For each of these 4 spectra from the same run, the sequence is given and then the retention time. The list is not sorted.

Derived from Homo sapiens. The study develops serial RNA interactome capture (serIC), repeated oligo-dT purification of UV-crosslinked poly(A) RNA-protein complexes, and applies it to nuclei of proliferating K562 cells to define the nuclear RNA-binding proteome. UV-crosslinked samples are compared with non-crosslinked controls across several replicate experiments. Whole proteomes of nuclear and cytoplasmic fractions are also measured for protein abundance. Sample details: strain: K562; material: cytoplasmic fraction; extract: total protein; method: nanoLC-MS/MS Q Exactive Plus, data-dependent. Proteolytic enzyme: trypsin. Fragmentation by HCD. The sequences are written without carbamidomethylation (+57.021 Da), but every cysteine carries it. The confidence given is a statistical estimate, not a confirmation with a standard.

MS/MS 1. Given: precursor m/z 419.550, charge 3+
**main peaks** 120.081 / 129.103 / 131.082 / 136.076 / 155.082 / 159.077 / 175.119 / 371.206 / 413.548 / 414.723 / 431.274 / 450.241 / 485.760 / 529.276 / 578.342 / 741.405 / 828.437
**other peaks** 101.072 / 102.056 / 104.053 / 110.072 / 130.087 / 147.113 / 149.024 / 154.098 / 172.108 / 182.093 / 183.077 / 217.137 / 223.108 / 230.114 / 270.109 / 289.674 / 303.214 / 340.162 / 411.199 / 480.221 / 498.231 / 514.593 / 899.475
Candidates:
1) QASAASYFQKR | 99%
Ions assigned: 136.076 = Imm-Y, 578.342 = y_4, 450.241 = y_7++, 175.119 = y_1, 413.548 = precursor-H2O+++, 414.723 = y_6++, 120.081 = Imm-F, 131.082 = internal AS-CO, 159.077 = internal AS, 431.274 = y_3, 828.437 = y_6, 741.405 = y_5, 529.276 = y_9++, 485.760 = y_8++, 371.206 = y_5++, 498.231 = b_6-H2O, 183.077 = b_2-NH3, 411.199 = b_5-H2O, 303.214 = y_2, 899.475 = y_7, 289.674 = y_4++, 101.072 = a_1, 230.114 = internal ASA, 270.109 = b_3-NH3, 172.108 = a_2, 340.162 = b_4-H2O, 182.093 = b_2-H2O
Eluted at 29.2 min

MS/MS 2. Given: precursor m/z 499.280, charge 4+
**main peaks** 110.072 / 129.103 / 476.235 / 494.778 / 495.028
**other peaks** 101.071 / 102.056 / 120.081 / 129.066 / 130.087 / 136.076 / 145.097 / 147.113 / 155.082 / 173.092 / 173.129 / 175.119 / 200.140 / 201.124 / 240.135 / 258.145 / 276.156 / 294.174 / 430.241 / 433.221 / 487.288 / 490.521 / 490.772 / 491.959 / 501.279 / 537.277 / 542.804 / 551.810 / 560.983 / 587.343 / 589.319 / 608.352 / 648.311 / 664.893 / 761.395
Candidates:
1) EAIHSQLLEKQKIAEEK | 99%
Ions assigned: 129.103 = y_1-H2O, 494.778 = precursor-H2O++++, 495.028 = precursor-H2O++++ 13C, 110.072 = Imm-H, 476.235 = y_4, 608.352 = y_10++, 648.311 = b_6-H2O, 147.113 = y_1, 276.156 = y_2, 551.810 = y_9++, 102.056 = a_1, 761.395 = b_7-H2O, 130.087 = y_1-NH3, 560.983 = y_14+++, 258.145 = y_2-H2O, 173.092 = a_2, 101.071 = Imm-Q, 542.804 = y_9-H2O++, 487.288 = y_8++, 664.893 = y_11++, 589.319 = y_5, 433.221 = b_4-H2O
Eluted at 32.7 min

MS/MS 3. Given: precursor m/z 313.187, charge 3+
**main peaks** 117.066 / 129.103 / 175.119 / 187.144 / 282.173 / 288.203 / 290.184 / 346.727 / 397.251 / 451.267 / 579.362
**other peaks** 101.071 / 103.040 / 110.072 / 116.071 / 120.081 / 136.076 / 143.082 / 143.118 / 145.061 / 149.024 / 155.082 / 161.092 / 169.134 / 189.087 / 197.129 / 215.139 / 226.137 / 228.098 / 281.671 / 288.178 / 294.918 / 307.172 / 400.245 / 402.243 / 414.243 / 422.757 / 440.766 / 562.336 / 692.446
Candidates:
1) GSTIKYLR | 99%
Ions assigned: 579.362 = y_4, 451.267 = y_3, 187.144 = internal TI-CO, 175.119 = y_1, 288.203 = y_2, 117.066 = a_2, 397.251 = y_6++, 290.184 = y_4++, 346.727 = y_5++, 136.076 = Imm-Y, 145.061 = b_2, 281.671 = y_4-NH3++, 440.766 = y_7++, 228.098 = b_3-H2O, 692.446 = y_5, 215.139 = internal TI, 161.092 = internal ST-CO, 197.129 = internal TI-H2O, 562.336 = y_4-NH3, 189.087 = internal ST, 226.137 = y_3++
Eluted at 27.7 min

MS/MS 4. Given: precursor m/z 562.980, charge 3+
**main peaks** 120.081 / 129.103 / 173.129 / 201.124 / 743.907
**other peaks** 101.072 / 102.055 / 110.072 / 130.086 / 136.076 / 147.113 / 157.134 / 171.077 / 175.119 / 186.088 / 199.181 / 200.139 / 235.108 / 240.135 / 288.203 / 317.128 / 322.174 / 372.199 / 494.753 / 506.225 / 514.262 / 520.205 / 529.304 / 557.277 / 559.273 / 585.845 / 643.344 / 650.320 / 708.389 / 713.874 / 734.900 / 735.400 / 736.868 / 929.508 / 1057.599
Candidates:
1) TVANMIKGKTPEEIR | 99%
Ions assigned: 173.129 = a_2, 743.907 = y_13++, 201.124 = b_2, 175.119 = y_1, 102.055 = Imm-E, 317.128 = internal ANM, 929.508 = y_8, 643.344 = y_5, 708.389 = y_12++, 735.400 = y_13-NH3++, 288.203 = y_2, 529.304 = y_9++, 322.174 = y_5++, 186.088 = internal AN, 1057.599 = y_9, 734.900 = y_13-H2O++, 585.845 = y_10++
Eluted at 43.7 min